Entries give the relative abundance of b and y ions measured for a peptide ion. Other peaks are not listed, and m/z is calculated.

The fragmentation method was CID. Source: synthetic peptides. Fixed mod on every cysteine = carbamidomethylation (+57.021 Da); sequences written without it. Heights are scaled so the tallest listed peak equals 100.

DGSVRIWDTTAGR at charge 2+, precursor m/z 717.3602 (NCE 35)
- 659.847 <100.0> (y12²⁺)
- 505.273 <41.0> (y5)
- 929.448 <38.0> (b8)
- 814.421 <10.0> (b7)
- 806.379 <5.0> (y7)
- 919.463 <4.0> (y8)
- 515.257 <2.0> (b5)
- 620.300 <2.0> (y6)
- 1131.543 <2.0> (b10)
- 628.341 <1.0> (b6)
- 1259.601 <1.0> (b12)

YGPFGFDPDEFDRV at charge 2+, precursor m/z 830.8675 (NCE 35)
- 720.825 <100.0> (y12²⁺)
- 877.405 <82.0> (y7)
- 784.330 <38.0> (b7)
- 1196.522 <34.0> (y10)
- 992.432 <33.0> (y8)
- 1139.500 <19.0> (y9)
- 669.303 <18.0> (b6)
- 749.336 <17.0> (y13²⁺)
- 772.328 <17.0> (b13²⁺)
- 665.325 <12.0> (y5)
- 536.283 <8.0> (y4)
- 522.235 <6.0> (b5)
- 996.410 <6.0> (b9)
- 1125.452 <5.0> (b10)
- 1343.590 <4.0> (y11)
- 274.187 <3.0> (y2)
- 465.213 <3.0> (b4)
- 1387.548 <3.0> (b12)
- 318.145 <2.0> (b3)
- 389.214 <2.0> (y3)
- 672.299 <2.0> (y11²⁺)
- 780.352 <2.0> (y6)
- 1272.521 <1.0> (b11)

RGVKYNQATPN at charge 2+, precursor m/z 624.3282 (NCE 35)
- 1018.543 <100.0> (b9)
- 230.114 <50.0> (y2)
- 509.775 <28.0> (b9²⁺)
- 917.495 <20.0> (b8)
- 558.301 <13.0> (b10²⁺)
- 331.161 <9.0> (y3)
- 846.458 <8.0> (b7)
- 604.357 <6.0> (b5)
- 441.293 <5.0> (b4)
- 546.278 <5.0> (y10²⁺)
- 718.399 <4.0> (b6)
- 402.198 <3.0> (y4)
- 459.251 <3.0> (b8²⁺)
- 313.198 <2.0> (b3)
- 423.733 <2.0> (b7²⁺)
- 935.458 <2.0> (y8)

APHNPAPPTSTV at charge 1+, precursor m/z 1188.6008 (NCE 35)
- 1020.511 <100.0> (y10)
- 601.319 <39.0> (y6)
- 769.409 <18.0> (y8)
- 883.452 <13.0> (y9)
- 588.289 <4.0> (b6)
- 970.474 <3.0> (b10)
- 420.199 <2.0> (b4)
- 1071.522 <2.0> (b11)
- 672.356 <1.0> (y7)

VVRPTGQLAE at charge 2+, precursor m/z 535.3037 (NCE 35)
- 461.777 <100.0> (b9²⁺)
- 851.510 <27.0> (b8)
- 426.259 <21.0> (b8²⁺)
- 922.547 <18.0> (b9)
- 355.245 <17.0> (b3)
- 715.362 <16.0> (y7)
- 219.098 <11.0> (y2)
- 738.426 <11.0> (b7)
- 517.262 <6.0> (y5)
- 871.463 <6.0> (y8)
- 332.182 <4.0> (y3)
- 199.144 <2.0> (b2)
- 436.235 <2.0> (y8²⁺)
- 553.346 <2.0> (b5)

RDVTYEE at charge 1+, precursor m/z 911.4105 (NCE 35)
- 764.357 <100.0> (b6)
- 635.315 <26.0> (b5)
- 272.135 <4.0> (b2)
- 472.251 <4.0> (b4)
- 371.204 <2.0> (b3)
- 440.166 <2.0> (y3)
- 541.214 <1.0> (y4)

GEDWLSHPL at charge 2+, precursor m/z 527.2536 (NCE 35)
- 453.246 <100.0> (y4)
- 601.262 <62.0> (b5)
- 566.330 <60.0> (y5)
- 366.214 <38.0> (y3)
- 867.436 <35.0> (y7)
- 688.294 <31.0> (b6)
- 488.178 <26.0> (b4)
- 825.353 <25.0> (b7)
- 229.155 <21.0> (y2)
- 752.409 <21.0> (y6)
- 302.098 <16.0> (b3)
- 187.071 <12.0> (b2)
- 434.222 <12.0> (y7²⁺)
- 461.706 <11.0> (b8²⁺)
- 498.743 <4.0> (y8²⁺)
- 283.668 <3.0> (y5²⁺)
- 413.180 <2.0> (b7²⁺)

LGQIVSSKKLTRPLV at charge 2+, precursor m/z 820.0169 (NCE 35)
- 1128.710 <100.0> (y10)
- 656.409 <65.0> (b12²⁺)
- 698.456 <65.0> (y6)
- 826.551 <52.0> (y7)
- 1227.778 <52.0> (y11)
- 761.477 <37.0> (b14²⁺)
- 585.372 <36.0> (y5)
- 1041.678 <35.0> (y9)
- 1311.811 <26.0> (b12)
- 670.935 <24.0> (y12²⁺)
- 954.646 <23.0> (y8)
- 299.171 <22.0> (b3)
- 941.578 <22.0> (b9)
- 1054.662 <22.0> (b10)
- 763.475 <19.0> (y14²⁺)
- 484.324 <18.0> (y4)
- 614.393 <18.0> (y11²⁺)
- 734.964 <14.0> (y13²⁺)
- 511.324 <13.0> (b5)
- 1155.710 <13.0> (b11)
- 412.255 <10.0> (b4)
- 685.388 <10.0> (b7)
- 328.223 <8.0> (y3)
- 598.356 <7.0> (b6)
- 1340.862 <7.0> (y12)
- 704.935 <6.0> (b13²⁺)
- 564.859 <5.0> (y10²⁺)
- 521.343 <1.0> (y9²⁺)

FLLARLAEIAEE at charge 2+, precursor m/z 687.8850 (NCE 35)
- 1027.630 <100.0> (b9)
- 614.351 <82.0> (y11²⁺)
- 914.546 <54.0> (b8)
- 1098.667 <54.0> (b10)
- 785.503 <41.0> (b7)
- 557.809 <29.0> (y10²⁺)
- 590.267 <28.0> (y5)
- 348.140 <25.0> (y3)
- 549.837 <25.0> (b10²⁺)
- 461.224 <21.0> (y4)
- 1114.610 <16.0> (y10)
- 514.319 <13.0> (b9²⁺)
- 277.103 <11.0> (y2)
- 601.382 <11.0> (b5)
- 1227.710 <10.0> (b11)
- 714.466 <9.0> (b6)
- 457.777 <8.0> (b8²⁺)
- 661.304 <8.0> (y6)
- 1001.526 <7.0> (y9)
- 774.388 <5.0> (y7)
- 930.489 <4.0> (y8)
- 261.160 <3.0> (b2)
- 374.244 <3.0> (b3)
- 445.281 <3.0> (b4)
- 501.267 <3.0> (y9²⁺)

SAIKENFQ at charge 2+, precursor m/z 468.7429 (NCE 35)
- 790.409 <100.0> (b7)
- 778.409 <88.6> (y6)
- 665.325 <84.1> (y5)
- 389.708 <61.4> (y6²⁺)
- 159.076 <34.1> (b2)
- 294.145 <34.1> (y2)
- 147.076 <29.5> (y1)
- 425.227 <27.3> (y7²⁺)
- 643.341 <25.0> (b6)
- 272.160 <18.2> (b3)
- 408.188 <18.2> (y3)
- 395.708 <11.4> (b7²⁺)
- 400.255 <9.1> (b4)
- 537.230 <9.1> (y4)
- 322.174 <4.5> (b6²⁺)
- 529.298 <2.3> (b5)